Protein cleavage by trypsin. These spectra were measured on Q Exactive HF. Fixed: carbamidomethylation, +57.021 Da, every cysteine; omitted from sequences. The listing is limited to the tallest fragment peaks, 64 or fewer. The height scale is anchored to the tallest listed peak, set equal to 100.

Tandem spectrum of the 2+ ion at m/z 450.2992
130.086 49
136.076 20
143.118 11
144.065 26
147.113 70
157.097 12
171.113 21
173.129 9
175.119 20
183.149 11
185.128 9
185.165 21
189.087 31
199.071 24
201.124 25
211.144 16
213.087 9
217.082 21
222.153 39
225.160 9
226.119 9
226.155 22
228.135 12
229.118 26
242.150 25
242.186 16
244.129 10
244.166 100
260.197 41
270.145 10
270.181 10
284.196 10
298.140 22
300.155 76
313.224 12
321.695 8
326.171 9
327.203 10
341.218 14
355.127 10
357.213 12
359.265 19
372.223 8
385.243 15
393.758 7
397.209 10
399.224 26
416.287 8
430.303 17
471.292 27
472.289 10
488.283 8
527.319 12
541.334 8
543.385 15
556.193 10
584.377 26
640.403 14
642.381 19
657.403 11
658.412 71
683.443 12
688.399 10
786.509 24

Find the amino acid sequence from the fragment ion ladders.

A neutral mass of 898.584 Da follows from the precursor at m/z 450.2992 with charge 2+.

y fragments, read from the C-terminus, starting with one water and one proton (19.018):
y1 147.113: +128.095 = K
y2 260.197: +113.084 = L/I
y3 359.265: +99.068 = V
y4 430.303: +71.038 = A
y5 543.385: +113.082 = L/I
y6 658.412: +115.027 = D
y7 786.509: +128.097 = K
Difference between MH+ and the last y ion: 113.08 = L/I

b ladder from the N-terminus, baseline proton = 1.007:
b2 242.186: +241.179 = possibly K + L/I (order not shown)
b3 357.213: +115.027 = D
b5 541.334: +184.121 = possibly A + L/I (order not shown)
b6 640.403: +99.069 = V
Last b ion to whole peptide (MH+, less water): 241.18 = possibly K + L/I (order not shown)

This spectrum was matched to LKDLAVLK, which has a computed mass of 898.585 Da. The ladders do not distinguish L from I.

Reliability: 99%
Annotated peaks: 147.113 = y1; 260.197 = y2; 359.265 = y3; 430.303 = y4; 543.385 = y5; 658.412 = y6; 786.509 = y7; 393.758 = y7++; 242.186 = b2; 357.213 = b3; 541.334 = b5; 640.403 = b6; 130.086 = y1-NH3; 385.243 = y7-NH3++; 225.160 = b2-NH3; 284.196 = internal LAV; 300.155 = internal DLA; 399.224 = internal DLAV